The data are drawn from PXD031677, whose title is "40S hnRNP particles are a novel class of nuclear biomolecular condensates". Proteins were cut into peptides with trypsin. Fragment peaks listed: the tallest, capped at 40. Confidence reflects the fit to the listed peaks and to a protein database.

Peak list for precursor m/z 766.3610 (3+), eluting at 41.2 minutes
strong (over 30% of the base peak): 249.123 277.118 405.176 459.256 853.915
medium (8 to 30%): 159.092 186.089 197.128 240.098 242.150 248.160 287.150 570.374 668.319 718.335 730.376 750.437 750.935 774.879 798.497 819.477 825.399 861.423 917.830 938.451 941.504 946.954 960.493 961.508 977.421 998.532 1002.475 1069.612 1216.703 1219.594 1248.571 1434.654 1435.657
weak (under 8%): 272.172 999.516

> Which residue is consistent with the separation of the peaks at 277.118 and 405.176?
A gap of 128.058 fits glutamine (Q), residue mass 128.059.

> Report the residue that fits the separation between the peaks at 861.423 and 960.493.
The step is 99.070; valine (V) has residue mass 99.068 and matches it.

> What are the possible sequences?
FEQWGTLTDC[Carbamidomethyl]VVMRDPNTK
Estimated probability: 0.99
Other possibilities: nothing close

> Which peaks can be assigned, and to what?
immonium W at 159.09 | y2 at 248.16 | a2 at 249.12 | b2 at 277.12 | b3 at 405.18 | y4 at 459.26 | y12 2+ at 718.34 | y6 at 730.38 | y13 2+ at 774.88 | y14 2+ at 825.40 | y15 2+ at 853.92 | y7 at 861.42 | y16 2+ at 946.95 | y8 at 960.49 | y17-NH3 2+ at 1002.48 | y10 at 1219.59 | y12 at 1435.66